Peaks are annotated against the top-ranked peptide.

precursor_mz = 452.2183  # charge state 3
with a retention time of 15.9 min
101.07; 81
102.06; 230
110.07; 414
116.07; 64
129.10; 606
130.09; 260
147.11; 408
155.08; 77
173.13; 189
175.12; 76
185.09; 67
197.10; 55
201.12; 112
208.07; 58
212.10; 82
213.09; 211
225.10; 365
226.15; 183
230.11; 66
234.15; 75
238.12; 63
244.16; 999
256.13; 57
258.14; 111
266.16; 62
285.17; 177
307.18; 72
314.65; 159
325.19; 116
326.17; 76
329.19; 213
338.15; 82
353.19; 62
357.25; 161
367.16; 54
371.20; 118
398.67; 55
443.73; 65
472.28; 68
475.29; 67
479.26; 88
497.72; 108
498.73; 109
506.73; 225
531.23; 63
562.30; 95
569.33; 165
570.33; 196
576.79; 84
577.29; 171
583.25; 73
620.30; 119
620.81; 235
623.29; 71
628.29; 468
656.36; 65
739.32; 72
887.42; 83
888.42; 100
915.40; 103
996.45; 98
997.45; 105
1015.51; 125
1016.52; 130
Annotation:
y1 +K: 147.11
y2 +S: 234.15
y3 +H: 371.20
y4 +C(cam): 531.23
y5 +P: 628.29
y5(2+): 314.65
y8 +GTE: 915.40
y9(2+) +P: 506.73
y9(3+): 338.15
b2 +QT: 230.11
y1-H2O: 129.10
y1-NH3: 130.09
y3-H2O: 353.19
y6-H2O: 739.32
y9-H2O(2+): 497.72
b2-H2O: 212.10
b2-NH3: 213.09
b3-H2O: 325.19
b3-NH3: 326.17
b5-H2O: 479.26
a1: 101.07
PGT-H2O internal: 238.12
PGT internal: 256.13
Imm-E: 102.06
Imm-H: 110.07
ID: QTLPGTEPC(cam)HSK (99%)
Chemical formula: C56H91N17O20S
Monoisotopic mass: 1353.6347 Da
Precursor mass error: -1.2 ppm
Cleavages seen: 8 of 11
Residues whose order the peaks leave open: Q1-T2, G5-E7

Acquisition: Digestion was done with trypsin. Note that the instrument was Q Exactive HF-X.